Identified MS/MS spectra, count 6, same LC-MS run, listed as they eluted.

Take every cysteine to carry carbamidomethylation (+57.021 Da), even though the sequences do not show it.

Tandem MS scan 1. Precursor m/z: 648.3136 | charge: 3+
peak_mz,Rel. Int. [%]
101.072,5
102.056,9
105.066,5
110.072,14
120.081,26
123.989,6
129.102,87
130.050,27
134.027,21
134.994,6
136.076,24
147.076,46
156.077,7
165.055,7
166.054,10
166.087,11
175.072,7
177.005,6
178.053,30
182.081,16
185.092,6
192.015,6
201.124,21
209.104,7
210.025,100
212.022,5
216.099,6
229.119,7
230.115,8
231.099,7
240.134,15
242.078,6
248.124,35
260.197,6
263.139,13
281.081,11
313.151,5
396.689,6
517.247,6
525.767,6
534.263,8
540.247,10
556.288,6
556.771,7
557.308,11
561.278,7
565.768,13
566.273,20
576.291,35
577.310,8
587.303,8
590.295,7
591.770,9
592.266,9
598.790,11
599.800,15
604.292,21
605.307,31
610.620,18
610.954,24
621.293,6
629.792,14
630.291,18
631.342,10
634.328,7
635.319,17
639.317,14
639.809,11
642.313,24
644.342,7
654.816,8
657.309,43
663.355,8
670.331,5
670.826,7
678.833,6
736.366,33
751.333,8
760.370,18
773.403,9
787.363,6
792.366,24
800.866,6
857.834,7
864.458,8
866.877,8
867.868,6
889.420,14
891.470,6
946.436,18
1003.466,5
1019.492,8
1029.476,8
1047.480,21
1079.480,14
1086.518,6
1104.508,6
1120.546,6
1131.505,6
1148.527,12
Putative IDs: {"SSSKRMN[Deamidated]TGEKTTMRDL": "very likely, 90%"}
PTMs: deamidation on N7; Theoretical neutral mass: 1941.9248 Da; Protein: Syntaxin-binding protein 1 (STXBP1, P61764); Residues: 311-327; Precursor neutral mass: 1941.919 Da
Ion assignments: imm E (102.056); a2 (147.076); b2 (175.072); y2-18 (229.119); b7^2 (396.689); y4-17 (517.247); y9^2 (525.767); b10^2 (540.247); y10^2 (576.291); y15^3 (590.295); b11^2 (604.292); y5 (635.319); precursor-18^3 (642.313); b12^2 (654.816); y6 (736.366); b7 (792.366); y7 (864.458); b10 (1079.480)

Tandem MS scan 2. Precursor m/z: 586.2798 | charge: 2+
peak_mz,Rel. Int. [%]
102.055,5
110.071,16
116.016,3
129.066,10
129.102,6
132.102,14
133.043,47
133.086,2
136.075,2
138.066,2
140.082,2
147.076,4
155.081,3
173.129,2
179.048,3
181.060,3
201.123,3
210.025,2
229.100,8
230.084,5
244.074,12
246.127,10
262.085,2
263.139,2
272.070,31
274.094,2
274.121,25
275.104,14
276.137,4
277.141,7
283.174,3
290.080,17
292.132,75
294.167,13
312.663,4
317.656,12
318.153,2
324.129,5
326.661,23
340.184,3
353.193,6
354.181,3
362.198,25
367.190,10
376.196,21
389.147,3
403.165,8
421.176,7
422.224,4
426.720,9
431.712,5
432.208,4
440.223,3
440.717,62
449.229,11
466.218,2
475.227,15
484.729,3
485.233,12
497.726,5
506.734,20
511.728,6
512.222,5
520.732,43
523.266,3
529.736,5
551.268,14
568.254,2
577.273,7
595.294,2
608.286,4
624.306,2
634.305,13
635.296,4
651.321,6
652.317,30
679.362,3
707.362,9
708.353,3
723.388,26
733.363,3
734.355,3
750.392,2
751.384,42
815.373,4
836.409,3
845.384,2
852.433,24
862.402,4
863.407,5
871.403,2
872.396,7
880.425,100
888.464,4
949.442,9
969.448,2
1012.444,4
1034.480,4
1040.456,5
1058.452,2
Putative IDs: {"HRQETVECL": "near certain, 99%"}
PTMs: only the fixed ones; Theoretical neutral mass: 1170.5452 Da; Precursor neutral mass: 1170.545 Da
Ion assignments: imm E (102.055); imm H (110.071); y1 (132.102); imm C(cam) (133.043); int(TV-28) (173.129); int(TV) (201.123); int(EC-28) (262.085); int(EC-18) (272.070); y2-18 (274.121); b4^2 (276.137); b2-17 (277.141); int(EC) (290.080); y2 (292.132); b2 (294.167); b5-18^2 (317.656); b5^2 (326.661); b6-18^2 (367.190); b6^2 (376.196); int(VEC) (389.147); y3-18 (403.165); y3 (421.176); b3 (422.224); b7-18^2 (431.712); b7-17^2 (432.208); b7^2 (440.717); b8-18^2 (511.728); b8-17^2 (512.222); b8^2 (520.732); b4 (551.268); precursor-18^2 (577.273); b5-18 (634.305); b5 (652.317); a6 (723.388); b6-17 (734.355); b6 (751.384); a7 (852.433); b7-17 (863.407); b7 (880.425); b8 (1040.456)

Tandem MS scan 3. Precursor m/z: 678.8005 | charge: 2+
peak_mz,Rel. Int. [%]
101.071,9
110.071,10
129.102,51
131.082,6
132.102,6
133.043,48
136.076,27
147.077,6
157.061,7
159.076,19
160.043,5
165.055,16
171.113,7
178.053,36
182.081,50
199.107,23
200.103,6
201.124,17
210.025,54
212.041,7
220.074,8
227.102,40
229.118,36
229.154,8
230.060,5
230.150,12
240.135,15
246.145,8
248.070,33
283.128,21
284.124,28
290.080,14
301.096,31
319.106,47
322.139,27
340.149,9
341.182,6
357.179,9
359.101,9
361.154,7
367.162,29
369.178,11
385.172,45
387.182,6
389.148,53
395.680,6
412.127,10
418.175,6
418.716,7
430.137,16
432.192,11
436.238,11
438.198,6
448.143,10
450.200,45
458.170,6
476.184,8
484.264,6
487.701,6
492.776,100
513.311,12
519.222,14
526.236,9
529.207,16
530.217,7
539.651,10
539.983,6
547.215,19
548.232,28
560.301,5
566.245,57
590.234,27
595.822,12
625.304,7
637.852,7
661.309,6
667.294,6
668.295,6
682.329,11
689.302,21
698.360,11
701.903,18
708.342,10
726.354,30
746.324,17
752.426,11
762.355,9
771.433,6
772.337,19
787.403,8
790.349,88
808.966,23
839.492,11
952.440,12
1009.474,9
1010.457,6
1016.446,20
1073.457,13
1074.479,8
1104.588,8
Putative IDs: {"NRM[Oxidation]GDVTPEGTY at M+1": "near certain, 99%"}
PTMs: oxidation on M3; Theoretical neutral mass: 1354.5823 Da; Protein: Peroxisomal acyl-coenzyme A oxidase 3 (ACOX3, O15254); Residues: 275-286; Precursor neutral mass: 1355.586 Da (M+1 peak)
Ion assignments: imm Y (136.076); y1 (182.081); y2 (283.128); int(PEG) (284.124); y3-18 (322.139); y3 (340.149); int(TPEG) (385.172); b7^2 (395.680); b5-64 (526.236); y5-18 (548.232); y5 (566.245); b5 (590.234); b6-64 (625.304); a6 (661.309); y6 (667.294); y6 13C (668.295); b6 (689.302); b7-64 (726.354); a7 (762.355); b7-18 (772.337); b7 (790.349); b9-64 (952.440); b10-64 (1009.474); b9 (1016.446); b10 (1073.457)

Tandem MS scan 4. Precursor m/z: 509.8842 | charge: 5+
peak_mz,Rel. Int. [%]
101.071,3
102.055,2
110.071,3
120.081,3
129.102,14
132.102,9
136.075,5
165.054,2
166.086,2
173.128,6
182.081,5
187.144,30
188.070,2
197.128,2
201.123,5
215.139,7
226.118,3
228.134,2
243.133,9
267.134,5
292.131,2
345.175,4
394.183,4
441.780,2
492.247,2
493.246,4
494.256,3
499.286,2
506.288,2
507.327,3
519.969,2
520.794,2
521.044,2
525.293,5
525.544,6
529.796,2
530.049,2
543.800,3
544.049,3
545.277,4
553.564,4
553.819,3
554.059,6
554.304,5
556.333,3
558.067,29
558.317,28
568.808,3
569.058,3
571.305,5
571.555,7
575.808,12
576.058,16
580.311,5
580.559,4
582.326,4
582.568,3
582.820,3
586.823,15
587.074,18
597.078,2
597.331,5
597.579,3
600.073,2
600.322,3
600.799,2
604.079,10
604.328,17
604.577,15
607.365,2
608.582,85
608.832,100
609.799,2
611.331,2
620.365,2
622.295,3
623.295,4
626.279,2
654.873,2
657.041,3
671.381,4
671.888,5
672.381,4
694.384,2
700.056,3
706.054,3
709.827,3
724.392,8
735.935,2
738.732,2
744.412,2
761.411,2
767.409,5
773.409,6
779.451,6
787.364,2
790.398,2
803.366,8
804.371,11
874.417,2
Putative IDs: {"ISDIRNCKSKEAEIKRINKEL at M+1": "very likely, 90%"}
PTMs: only the fixed ones; Theoretical neutral mass: 2543.3854 Da; Precursor neutral mass: 2544.385 Da (M+1 peak)
Ion assignments: imm E (102.055); y1 (132.102); a2 (173.128); b2 (201.123); y2-18 (243.133); y7-18^2 (441.780); b8^2 (494.256); y8^2 (507.327); y13^3 (519.969); y10^2 (607.365); y11^2 (671.888); y17^3 (706.054); y12^2 (735.935); y13^2 (779.451)

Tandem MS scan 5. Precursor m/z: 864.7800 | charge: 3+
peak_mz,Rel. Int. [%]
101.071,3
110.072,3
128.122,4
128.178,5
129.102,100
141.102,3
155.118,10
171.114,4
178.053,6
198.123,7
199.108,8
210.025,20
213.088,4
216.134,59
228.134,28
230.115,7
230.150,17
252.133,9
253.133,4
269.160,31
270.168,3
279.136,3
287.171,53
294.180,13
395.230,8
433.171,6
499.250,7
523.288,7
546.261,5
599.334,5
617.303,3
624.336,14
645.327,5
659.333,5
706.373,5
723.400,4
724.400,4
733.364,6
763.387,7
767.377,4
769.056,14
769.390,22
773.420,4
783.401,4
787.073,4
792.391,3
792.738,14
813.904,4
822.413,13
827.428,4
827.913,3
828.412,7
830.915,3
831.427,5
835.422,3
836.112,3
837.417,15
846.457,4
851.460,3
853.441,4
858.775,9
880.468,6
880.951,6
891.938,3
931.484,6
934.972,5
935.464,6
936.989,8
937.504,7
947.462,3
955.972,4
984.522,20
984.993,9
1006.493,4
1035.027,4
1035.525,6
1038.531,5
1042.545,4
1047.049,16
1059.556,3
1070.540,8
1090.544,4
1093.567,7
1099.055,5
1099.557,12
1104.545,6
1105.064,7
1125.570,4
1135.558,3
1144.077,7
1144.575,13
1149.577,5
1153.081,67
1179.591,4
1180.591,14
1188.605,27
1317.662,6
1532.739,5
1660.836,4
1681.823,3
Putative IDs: {"SKAPDGYIVKSQHSGNAQVTQTKF at M+1": "near certain, 99%"}
PTMs: none; Theoretical neutral mass: 2590.3140 Da; Protein: ATP-dependent RNA helicase DDX1 (DDX1, Q92499); Residues: 259-282; Precursor neutral mass: 2591.318 Da (M+1 peak)
Ion assignments: imm Q (101.071); imm H (110.072); b2-18 (198.123); b2-17 (199.108); int(PD) (213.088); b2 (216.134); int(QV) (228.134); int(TQ) (230.115); int(TK) (230.150); b3-18 (269.160); b3 (287.171); y2 (294.180); y3 (395.230); int(PDGY) (433.171); b5 (499.250); y4 (523.288); y5 (624.336); int(PDGYIV) (645.327); y12^2 (659.333); b13^2 (706.373); y6 (723.400); y6 13C (724.400); y21^3 (769.056); b15-18^2 (769.390); y22^3 (792.738); y15-17^2 (822.413); y15^2 (830.915); b16^2 (835.422); y7 (851.460); precursor-17^3 (858.775); y16^2 (880.468); b9 (931.484); b18^2 (934.972); y17^2 (936.989); b20^2 (1035.027); b20^2 13C (1035.525); y19-17^2 (1038.531); b10-17 (1042.545); y19^2 (1047.049); b21-17^2 (1090.544); y10 (1093.567); b21^2 (1099.055); b21^2 13C (1099.557); y20^2 (1104.545); y21-18^2 (1144.077); y21-17^2 (1144.575); b22^2 (1149.577); y21^2 (1153.081); y22-18^2 (1179.591); y11 (1180.591); y22^2 (1188.605); y12 (1317.662); y14 (1532.739); y15 (1660.836)

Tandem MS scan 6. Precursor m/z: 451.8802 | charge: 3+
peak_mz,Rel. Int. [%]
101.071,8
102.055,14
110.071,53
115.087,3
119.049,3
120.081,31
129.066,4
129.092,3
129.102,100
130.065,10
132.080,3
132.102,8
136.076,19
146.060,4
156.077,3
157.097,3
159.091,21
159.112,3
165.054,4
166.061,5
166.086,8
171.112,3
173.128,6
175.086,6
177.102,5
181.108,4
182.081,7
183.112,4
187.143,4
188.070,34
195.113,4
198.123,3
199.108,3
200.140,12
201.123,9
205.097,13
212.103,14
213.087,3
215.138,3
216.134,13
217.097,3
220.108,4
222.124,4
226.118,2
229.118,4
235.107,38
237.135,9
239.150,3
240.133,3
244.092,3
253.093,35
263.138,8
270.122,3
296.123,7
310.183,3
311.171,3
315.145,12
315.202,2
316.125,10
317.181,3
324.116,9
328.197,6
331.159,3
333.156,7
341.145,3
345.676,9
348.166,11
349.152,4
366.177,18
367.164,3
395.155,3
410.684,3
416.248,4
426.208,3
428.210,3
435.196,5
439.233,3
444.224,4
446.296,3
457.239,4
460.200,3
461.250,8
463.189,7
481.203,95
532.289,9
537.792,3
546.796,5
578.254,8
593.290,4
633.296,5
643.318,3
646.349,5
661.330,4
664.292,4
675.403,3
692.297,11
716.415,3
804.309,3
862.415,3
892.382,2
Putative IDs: {"HDLDPNEAKQW at M+1": "near certain, 99%"}
PTMs: none; Theoretical neutral mass: 1351.6157 Da; Protein: Heat shock 70 kDa protein 12A (HSPA12A, O43301); Residues: 123-133; Precursor neutral mass: 1352.619 Da (M+1 peak)
Ion assignments: imm Q (101.071); imm E (102.055); imm H (110.071); imm W (159.091); y1 (205.097); b2 (253.093); y2-18 (315.145); y2-17 (316.125); int(AKQ) (328.197); y2 (333.156); int(PNE) (341.145); b3-18 (348.166); b3 (366.177); y3-17 (444.224); int(EAKQ) (457.239); y3 (461.250); b4-18 (463.189); b4 (481.203); y4 (532.289); b5 (578.254); y5-18 (643.318); y5 (661.330); b6 (692.297); b7-17 (804.309); b8 (892.382)

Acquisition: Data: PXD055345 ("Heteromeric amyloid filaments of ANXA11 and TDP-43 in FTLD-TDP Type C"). Sample: Homo sapiens. Sarkosyl-insoluble filaments, HFIP disassembly, urea, reduction/alkylation, chymotrypsin digestion, STAGE-tip fractionation (5-60% MeCN), nanoLC C18, Q Exactive Plus, DDA top15. Sample conditions: material: prefrontal cortex, sarkosyl-insoluble filament extract; clinical group: FTLD-TDP type C; extract: sarkosyl-insoluble, chymotrypsin digest; fraction: 1. The sample was digested using chymotrypsin. Instrument and fragmentation method: Q Exactive Plus, HCD.